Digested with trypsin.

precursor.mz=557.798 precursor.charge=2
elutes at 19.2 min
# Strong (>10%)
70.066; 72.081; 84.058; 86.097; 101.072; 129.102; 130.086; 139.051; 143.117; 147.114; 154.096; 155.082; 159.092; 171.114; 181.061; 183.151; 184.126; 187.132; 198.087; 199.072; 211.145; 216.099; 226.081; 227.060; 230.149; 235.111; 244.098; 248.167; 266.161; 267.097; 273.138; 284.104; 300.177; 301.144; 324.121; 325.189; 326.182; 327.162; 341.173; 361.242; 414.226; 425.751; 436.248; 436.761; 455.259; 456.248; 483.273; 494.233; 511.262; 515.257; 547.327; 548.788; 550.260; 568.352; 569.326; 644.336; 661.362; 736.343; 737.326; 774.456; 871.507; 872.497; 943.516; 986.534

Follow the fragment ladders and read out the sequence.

Precursor: m/z 557.798; charge: 2+; neutral mass: 1113.581 Da.

In the y series, reading runs from the C-terminus and begins at water plus a proton (19.018):
y1 147.114: +128.096 = K
y2 248.167: +101.053 = T
y3 361.242: +113.075 = L/I
y4 547.327: +186.085 = W
y5 661.362: +114.035 = N
y6 774.456: +113.094 = L/I
y7 871.507: +97.051 = P
y8 986.534: +115.027 = D
MH+ minus the last y ion: 128.05 = Q

Record: peptide QDPINWLTK, matched; mass 1113.582 Da, calculated. Caveat: nothing in these steps tells L from I.

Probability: 99%
Identified fragments: 226.08 b2-H2O, 183.15 int PI-CO, 130.09 y1-NH3, 70.07 Imm-P, 325.19 int PIN, 871.51 y7, 661.36 y5, 227.06 b2-NH3, 248.17 y2, 147.11 y1, 324.12 b3-NH3, 244.10 b2, 436.25 y7++, 86.10 Imm-L/I, 101.07 a1, 159.09 Imm-W, 547.33 y4, 129.10 y1-H2O, 736.34 b6-H2O, 511.26 int PINW, 550.26 b5-H2O, 548.79 p-H2O++, 872.50 y7 isotope, 361.24 y3, 774.46 y6, 216.10 a2, 230.15 y2-H2O, 737.33 b6-NH3, 211.15 int PI, 515.26 int NWLT, 300.18 int WL, 644.34 y5-NH3, 986.53 y8